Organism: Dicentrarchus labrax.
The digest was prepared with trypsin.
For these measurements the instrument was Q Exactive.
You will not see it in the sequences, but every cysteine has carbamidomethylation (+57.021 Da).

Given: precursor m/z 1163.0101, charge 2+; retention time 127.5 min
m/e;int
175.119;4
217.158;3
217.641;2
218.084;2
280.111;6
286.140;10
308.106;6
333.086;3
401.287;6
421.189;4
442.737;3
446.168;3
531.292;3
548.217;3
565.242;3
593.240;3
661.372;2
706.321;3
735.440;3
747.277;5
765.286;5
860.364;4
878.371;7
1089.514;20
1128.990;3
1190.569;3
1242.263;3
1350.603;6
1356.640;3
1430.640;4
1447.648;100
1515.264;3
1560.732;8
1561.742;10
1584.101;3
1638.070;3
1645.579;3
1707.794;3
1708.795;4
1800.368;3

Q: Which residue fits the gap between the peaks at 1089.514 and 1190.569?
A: The observed gap, 101.055, agrees with the residue mass of threonine (T), 101.048.

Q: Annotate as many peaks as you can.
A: 175.12 -> y1 +R, 401.29 -> y3 +LI, 661.37 -> y5 +ME, 1089.51 -> y9, 1190.57 -> y10 +T, 1350.60 -> y11 +C, 1447.65 -> y12 +P, 1560.73 -> y13 +L, 1707.79 -> y14 +F, 286.14 -> b3 +GDL, 765.29 -> b7, 878.37 -> b8 +L, 747.28 -> b7-H2O, 860.36 -> b8-H2O, 280.11 -> int(CF-CO), 308.11 -> int(CF), 333.09 -> int(GDC), 421.19 -> int(CFL), 446.17 -> int(LGDC), 1561.74 -> y13 13C, 1708.80 -> y14 13C

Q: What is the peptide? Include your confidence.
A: GDLGDCFLPCTPNGCMELIR
Confidence: firm, 99%

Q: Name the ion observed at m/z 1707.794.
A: m/z 1707.794: y14, the last 14 residues (FLPCTPNGCMELIR), charge 1+.

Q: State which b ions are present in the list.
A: b3, b7 and b8.